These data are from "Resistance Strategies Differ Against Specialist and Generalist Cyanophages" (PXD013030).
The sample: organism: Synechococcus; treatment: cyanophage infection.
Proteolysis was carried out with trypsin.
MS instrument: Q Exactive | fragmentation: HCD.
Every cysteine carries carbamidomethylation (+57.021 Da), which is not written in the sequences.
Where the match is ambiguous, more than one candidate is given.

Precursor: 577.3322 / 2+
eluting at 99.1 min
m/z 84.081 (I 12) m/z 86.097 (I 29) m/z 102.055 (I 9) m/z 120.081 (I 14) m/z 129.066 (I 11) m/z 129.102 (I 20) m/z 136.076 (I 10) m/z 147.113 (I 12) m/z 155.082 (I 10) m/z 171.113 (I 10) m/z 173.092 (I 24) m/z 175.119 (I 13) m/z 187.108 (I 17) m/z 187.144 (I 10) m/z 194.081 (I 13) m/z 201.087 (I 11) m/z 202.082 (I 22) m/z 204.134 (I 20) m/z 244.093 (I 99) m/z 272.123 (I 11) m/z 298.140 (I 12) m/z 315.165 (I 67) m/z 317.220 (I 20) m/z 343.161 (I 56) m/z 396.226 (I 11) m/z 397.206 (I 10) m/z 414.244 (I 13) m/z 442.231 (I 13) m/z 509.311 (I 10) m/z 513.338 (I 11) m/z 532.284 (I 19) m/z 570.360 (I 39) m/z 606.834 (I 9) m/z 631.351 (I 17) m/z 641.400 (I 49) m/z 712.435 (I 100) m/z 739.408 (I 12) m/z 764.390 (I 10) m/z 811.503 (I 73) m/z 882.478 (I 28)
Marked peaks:
| m/z | ion |
|---|---|
| 84.081 | imm. K-NH3 |
| 86.097 | imm. L/I |
| 129.066 | b2 |
| 129.102 | y1-H2O |
| 147.113 | y1 |
| 155.082 | internal-GP |
| 171.113 | internal-VA |
| 187.108 | y2-NH3 |
| 204.134 | y2 |
| 244.093 | b3 |
| 272.123 | internal-GDV |
| 315.165 | a4 |
| 317.220 | y3 |
| 343.161 | b4 |
| 442.231 | b5 |
| 513.338 | y5 |
| 570.360 | y6 |
| 641.400 | y7 |
| 712.435 | y8 |
| 811.503 | y9 |
Hits:
* AGDVVAAGPVLGK (99%)
Molecular formula: C51H88N14O16
Theoretical neutral mass: 1152.6503 Da
Precursor mass error: -0.4 ppm
Intensity explained: 71%
Precursor neutral mass: 1152.650 Da